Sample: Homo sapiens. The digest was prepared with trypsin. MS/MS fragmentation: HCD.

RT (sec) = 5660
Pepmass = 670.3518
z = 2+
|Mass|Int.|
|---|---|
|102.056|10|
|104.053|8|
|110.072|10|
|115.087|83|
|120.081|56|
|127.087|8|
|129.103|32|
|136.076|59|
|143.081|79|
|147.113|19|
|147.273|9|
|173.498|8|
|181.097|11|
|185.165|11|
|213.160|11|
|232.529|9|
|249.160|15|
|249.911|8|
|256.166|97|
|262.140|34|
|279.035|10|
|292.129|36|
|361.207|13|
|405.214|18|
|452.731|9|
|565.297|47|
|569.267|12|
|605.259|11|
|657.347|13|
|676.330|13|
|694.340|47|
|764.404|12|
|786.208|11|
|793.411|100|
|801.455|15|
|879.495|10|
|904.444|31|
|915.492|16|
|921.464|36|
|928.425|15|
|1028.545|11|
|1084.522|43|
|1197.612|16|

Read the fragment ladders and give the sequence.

The neutral mass calculated from the precursor m/z 670.3518 and charge 2+ is 1338.689 Da.

y fragments, read from the C-terminus, starting with one water and one proton (19.018):
y1 147.113: +128.095 = K
y2 262.140: +115.027 = D
y3 361.207: +99.067 = V
y5 565.297: +204.090 = a gap that fits F + G (order open)
y6 694.340: +129.043 = E
y7 793.411: +99.071 = V
y8 921.464: +128.053 = Q
y9 1084.522: +163.058 = Y
y10 1197.612: +113.090 = L/I
Subtract the last y ion from the whole peptide (MH+): 142.08 = maybe A + A

b series | from N-terminus | start H+ (1.007):
b? 143.081: +142.074 = maybe A + A
b? 256.166: +113.085 = L/I

Partial sequence: <142.074>LYQVE<204.090>VDK. L stands for leucine or isoleucine, which have the same mass.

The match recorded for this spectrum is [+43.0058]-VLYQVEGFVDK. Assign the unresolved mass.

142.074 Da is [+43.0058]-V, whose residues add up to 142.074.
204.090 Da is GF, whose residues add up to 204.090.
Whole peptide: calculated 1338.682 Da, measured 1338.689.

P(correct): 0.99
Peaks accounted for:
147.113 y1
262.140 y2
361.207 y3
565.297 y5
694.340 y6
793.411 y7
921.464 y8
1084.522 y9
1197.612 y10
143.081 b1
256.166 b2
129.103 y1-H2O
676.330 y6-H2O
904.444 y8-NH3
115.087 a1
292.129 YQ internal
405.214 LYQ internal
102.056 E immonium
120.081 F immonium
136.076 Y immonium